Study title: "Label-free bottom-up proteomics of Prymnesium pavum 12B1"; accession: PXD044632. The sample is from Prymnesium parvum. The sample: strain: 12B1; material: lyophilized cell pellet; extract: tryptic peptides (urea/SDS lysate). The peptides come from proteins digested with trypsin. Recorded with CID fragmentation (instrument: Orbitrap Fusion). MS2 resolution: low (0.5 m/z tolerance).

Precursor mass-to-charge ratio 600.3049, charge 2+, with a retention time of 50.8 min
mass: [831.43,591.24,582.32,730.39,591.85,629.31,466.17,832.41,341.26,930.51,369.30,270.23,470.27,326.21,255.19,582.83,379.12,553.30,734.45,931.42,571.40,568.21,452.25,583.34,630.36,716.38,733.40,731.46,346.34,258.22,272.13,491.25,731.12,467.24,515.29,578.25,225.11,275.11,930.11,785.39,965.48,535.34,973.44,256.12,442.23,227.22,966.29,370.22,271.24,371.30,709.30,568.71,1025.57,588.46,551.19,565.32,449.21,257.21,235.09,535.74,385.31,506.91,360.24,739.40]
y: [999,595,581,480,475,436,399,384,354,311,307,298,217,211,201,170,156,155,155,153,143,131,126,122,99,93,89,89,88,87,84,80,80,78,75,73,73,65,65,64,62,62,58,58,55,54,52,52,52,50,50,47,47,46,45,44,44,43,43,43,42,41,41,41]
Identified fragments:
270.23 → b3
341.26 → a4
369.30 → b4
370.22 → b4 M+1
379.12 → y3
449.21 → y4-NH3
452.25 → b5-H2O
466.17 → y4
467.24 → y4 M+1
470.27 → b5
515.29 → y9 2+
553.30 → b6-H2O
571.40 → b6
591.24 → p-H2O 2+
629.31 → y5
630.36 → y5 M+1
716.38 → b7-H2O
730.39 → y6
734.45 → b7
831.43 → y7
832.41 → y7 M+1
930.51 → y8
931.42 → y8 M+1
1025.57 → b10
Top hit: LGVVTTYSGM[Oxidation]R
Conf.: very high, 99%
Modifications: oxidation on M10
Matched intensity: 61%
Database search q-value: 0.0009
Protein match: Uncharacterized protein (AB1Y20_013992, A0AB34IHB8)
Protein positions: 125-135
Protein's organism: Prymnesium parvum
Peptide ends: one end was not made by the enzyme
Residues the ladder does not order: L1-G2, G9-M10